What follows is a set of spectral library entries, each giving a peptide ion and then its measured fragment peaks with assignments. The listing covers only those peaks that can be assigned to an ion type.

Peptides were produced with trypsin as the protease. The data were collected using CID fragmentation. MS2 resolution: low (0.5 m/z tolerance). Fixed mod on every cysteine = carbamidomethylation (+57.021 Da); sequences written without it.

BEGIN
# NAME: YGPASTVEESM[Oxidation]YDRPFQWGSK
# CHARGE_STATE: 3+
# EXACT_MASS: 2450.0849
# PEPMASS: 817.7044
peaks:
389.3;3 "b4"
477.4;3 "y4"
849.4;3 "y7"
888.7;41 "y14++"
938.3;40 "y15++"
988.7;55 "y16++"
1005.7;6 "y8"
1006.6;4 "y8 isotope"
1032.3;100 "y17++"
1067.8;28 "y18++"
1116.3;26 "y19++"
1144.8;15 "y20++"
END
Match probability: 99%

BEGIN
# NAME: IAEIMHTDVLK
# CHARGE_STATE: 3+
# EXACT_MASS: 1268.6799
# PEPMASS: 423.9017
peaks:
157.1;3 "a2"
185.1;5 "b2"
478.9;9 "y8++"
534.4;30 "y9-H2O++"
543.4;74 "y9++"
570.0;7 "y10-H2O++"
575.4;2 "y5"
579.0;100 "y10++"
712.5;2 "y6"
END
Match probability: 99%

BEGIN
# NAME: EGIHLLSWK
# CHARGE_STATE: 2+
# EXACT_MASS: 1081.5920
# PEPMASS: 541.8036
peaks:
187.1;14 "b2"
316.2;7 "y2-NH3"
333.3;22 "y2"
392.4;100 "y6++"
419.3;78 "b4-H2O"
420.3;35 "y3"
550.3;4 "b5"
628.4;4 "y5-H2O"
645.4;51 "b6-H2O"
646.4;98 "y5"
647.4;28 "y5 isotope"
663.4;14 "b6"
664.5;8 "b6 isotope"
732.4;20 "b7-H2O"
733.5;7 "b7-H2O isotope"
750.4;8 "b7"
783.5;38 "y6"
784.5;13 "y6 isotope"
918.5;9 "b8-H2O"
936.5;11 "b8"
937.5;5 "b8 isotope"
END
Match probability: 99%

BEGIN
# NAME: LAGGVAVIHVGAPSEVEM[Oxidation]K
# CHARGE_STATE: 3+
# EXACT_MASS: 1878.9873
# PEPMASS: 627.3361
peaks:
398.4;3 "b5"
418.4;5 "y7++"
489.4;15 "y14-H2O+++ or y14-NH3+++"
657.0;5 "y12++"
738.5;3 "y6"
742.1;47 "y14++"
791.7;8 "y15++"
820.1;7 "y16++"
835.4;5 "y7"
836.4;2 "y7 isotope"
848.7;100 "y17++"
884.2;19 "y18++"
963.5;4 "y9"
964.5;2 "y9 isotope"
END
Match probability: 99%

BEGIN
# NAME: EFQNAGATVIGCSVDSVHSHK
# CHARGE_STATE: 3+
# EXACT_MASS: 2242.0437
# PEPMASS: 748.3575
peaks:
572.3;20 "b5-H2O"
573.3;7 "b5-H2O isotope"
607.0;10 "y5 or y11++"
663.5;10 "y12++"
763.7;16 "y14++"
799.2;11 "y15++"
819.1;4 "b8"
827.7;100 "y16++"
863.1;26 "y17++"
920.3;34 "y18++"
984.3;8 "y19++"
END
Match probability: 99%